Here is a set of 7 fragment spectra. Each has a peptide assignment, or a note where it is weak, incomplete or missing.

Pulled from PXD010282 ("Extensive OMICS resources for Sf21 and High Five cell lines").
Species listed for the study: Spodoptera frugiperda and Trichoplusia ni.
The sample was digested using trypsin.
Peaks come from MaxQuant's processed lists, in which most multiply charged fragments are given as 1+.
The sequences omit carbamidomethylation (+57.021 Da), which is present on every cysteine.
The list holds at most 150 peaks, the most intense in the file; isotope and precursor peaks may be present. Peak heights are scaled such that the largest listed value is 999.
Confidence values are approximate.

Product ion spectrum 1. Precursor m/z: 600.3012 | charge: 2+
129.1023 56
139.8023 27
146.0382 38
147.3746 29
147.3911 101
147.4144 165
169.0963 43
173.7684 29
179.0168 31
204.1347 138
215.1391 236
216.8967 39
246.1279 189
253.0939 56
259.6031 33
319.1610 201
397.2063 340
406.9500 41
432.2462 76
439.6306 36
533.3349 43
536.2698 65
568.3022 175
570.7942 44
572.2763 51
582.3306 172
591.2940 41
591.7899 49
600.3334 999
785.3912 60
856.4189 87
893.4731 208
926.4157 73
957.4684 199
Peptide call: no peptide assigned

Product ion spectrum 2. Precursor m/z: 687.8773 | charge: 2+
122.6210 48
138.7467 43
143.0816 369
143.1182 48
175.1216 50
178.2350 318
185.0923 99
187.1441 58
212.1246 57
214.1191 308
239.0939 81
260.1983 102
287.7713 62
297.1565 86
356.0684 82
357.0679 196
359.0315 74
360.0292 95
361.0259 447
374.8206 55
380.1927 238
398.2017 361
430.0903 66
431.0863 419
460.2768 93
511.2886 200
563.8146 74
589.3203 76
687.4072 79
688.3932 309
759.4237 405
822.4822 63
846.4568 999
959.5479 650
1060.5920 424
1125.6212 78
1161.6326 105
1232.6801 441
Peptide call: unknown

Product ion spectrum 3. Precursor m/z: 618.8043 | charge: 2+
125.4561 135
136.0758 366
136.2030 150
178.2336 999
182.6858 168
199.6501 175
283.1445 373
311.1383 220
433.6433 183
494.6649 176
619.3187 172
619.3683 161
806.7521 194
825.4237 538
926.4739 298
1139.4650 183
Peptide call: YFTPNHTTQK
Match confidence: tentative
Annotation: 136.08 Y immonium, 283.14 a2, 311.14 b2, 825.42 y7, 926.47 y8

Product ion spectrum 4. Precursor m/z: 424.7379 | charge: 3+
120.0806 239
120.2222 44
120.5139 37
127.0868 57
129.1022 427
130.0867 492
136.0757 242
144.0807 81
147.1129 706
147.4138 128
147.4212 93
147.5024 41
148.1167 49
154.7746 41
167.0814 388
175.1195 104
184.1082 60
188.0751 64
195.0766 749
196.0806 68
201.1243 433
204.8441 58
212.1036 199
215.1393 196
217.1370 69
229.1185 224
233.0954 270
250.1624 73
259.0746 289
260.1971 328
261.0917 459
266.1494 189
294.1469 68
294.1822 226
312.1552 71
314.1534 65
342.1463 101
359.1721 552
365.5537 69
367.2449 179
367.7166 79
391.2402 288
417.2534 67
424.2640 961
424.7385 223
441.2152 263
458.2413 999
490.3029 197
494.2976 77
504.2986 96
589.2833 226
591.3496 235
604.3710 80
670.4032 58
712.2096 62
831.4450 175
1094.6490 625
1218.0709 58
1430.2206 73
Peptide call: not identified

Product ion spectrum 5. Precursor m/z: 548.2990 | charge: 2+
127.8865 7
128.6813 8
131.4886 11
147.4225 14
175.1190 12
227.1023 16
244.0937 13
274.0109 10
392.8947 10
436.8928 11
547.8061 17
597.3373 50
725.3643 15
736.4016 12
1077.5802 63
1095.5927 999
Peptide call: ENVRPEVPR
Match confidence: fairly confident
Annotation: 175.12 y1, 244.09 b2, 597.34 y5, 725.36 b6, 736.40 y6-17, 1095.59 parent

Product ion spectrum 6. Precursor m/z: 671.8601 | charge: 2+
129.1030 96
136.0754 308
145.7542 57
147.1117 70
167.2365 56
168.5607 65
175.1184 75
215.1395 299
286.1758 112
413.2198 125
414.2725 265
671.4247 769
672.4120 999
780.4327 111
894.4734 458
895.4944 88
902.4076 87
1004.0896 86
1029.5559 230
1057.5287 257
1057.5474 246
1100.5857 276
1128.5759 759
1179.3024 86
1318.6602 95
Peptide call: unassigned

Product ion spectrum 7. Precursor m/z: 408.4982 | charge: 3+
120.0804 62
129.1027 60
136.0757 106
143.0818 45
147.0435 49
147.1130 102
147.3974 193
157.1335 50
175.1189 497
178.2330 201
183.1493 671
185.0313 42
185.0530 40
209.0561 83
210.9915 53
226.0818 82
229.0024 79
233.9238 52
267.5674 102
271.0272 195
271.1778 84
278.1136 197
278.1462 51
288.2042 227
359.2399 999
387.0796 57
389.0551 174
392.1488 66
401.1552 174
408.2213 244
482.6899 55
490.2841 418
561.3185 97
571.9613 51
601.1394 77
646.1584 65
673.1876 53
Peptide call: none found